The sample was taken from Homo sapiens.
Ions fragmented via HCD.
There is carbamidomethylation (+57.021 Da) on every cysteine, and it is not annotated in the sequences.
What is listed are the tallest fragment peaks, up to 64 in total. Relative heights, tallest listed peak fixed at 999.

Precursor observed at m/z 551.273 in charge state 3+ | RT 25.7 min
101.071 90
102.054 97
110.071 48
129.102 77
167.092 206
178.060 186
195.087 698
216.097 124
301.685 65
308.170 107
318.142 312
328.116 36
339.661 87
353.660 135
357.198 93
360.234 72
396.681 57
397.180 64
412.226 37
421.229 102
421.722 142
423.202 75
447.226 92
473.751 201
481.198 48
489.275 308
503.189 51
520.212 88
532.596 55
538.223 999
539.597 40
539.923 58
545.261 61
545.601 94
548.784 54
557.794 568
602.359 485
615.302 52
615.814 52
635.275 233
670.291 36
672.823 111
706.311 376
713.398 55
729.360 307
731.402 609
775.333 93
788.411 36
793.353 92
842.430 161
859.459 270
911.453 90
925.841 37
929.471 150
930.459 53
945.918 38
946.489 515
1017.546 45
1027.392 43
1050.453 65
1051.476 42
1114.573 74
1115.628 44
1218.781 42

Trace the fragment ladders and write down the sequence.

The precursor has m/z 551.273 and charge 3+, which gives a neutral mass of 1650.797 Da.

Reading the y ions from the C-terminus, with water plus a proton (19.018) as the start:
y? 360.234: +341.216 = a gap, not read here
y? 489.275: +129.041 = E
y? 602.359: +113.084 = L/I
y? 731.402: +129.043 = E
y? 859.459: +128.057 = Q
y? 946.489: +87.030 = S
y? 1114.573: +168.084 = a gap consistent with A + P
Subtracting the last y ion from MH+: 537.23 = a gap, not read here

Reading from the N-terminal end, the b series starts at a proton (1.007):
b2 195.087: +194.080 = a gap consistent with G + H
b3 308.170: +113.083 = L/I
b4 423.202: +115.032 = D
b5 538.223: +115.021 = D
b6 635.275: +97.052 = P
b7 706.311: +71.036 = A
b8 793.353: +87.042 = S
b10 1050.453: +257.100 = a gap consistent with A + W, or C(+57.02) + P, or E + Q

These singly charged ions give only part of the sequence: [gap 194.080]LDDPASQELE[gap 341.216]. Read L as L or I.

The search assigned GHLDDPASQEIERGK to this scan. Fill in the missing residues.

Gap 194.080 -> GH (194.080)
Gap 341.216 -> RGK (341.218)
The peptide's calculated mass is 1650.796 Da.

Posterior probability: 99%
Fragment assignments: 101.071 = Q immonium | 102.054 = E immonium | 110.071 = H immonium | 129.102 = y(1)-H2O | 167.092 = a(2) | 195.087 = b(2) | 216.097 = int(SQ) | 301.685 = y(5)^2+ | 308.170 = b(3) | 318.142 = b(6)^2+ | 353.660 = b(7)^2+ | 357.198 = y(6)-H2O^2+ | 360.234 = y(3) | 397.180 = b(8)^2+ | 421.229 = y(7)-H2O^2+ | 421.722 = y(7)-NH3^2+ | 423.202 = b(4) | 473.751 = y(8)^2+ | 489.275 = y(4) | 520.212 = b(5)-H2O | 538.223 = b(5) | 545.261 = precursor-H2O^3+ | 545.601 = precursor-NH3^3+ | 548.784 = y(10)-H2O^2+ | 557.794 = y(10)^2+ | 602.359 = y(5) | 615.302 = y(11)^2+ | 635.275 = b(6) | 672.823 = y(12)^2+ | 706.311 = b(7) | 713.398 = y(6)-H2O | 729.360 = y(13)^2+ | 731.402 = y(6) | 775.333 = b(8)-H2O | 793.353 = b(8) | 842.430 = y(7)-NH3 | 859.459 = y(7) | 929.471 = y(8)-NH3 | 946.489 = y(8) | 1050.453 = b(10) | 1114.573 = y(10)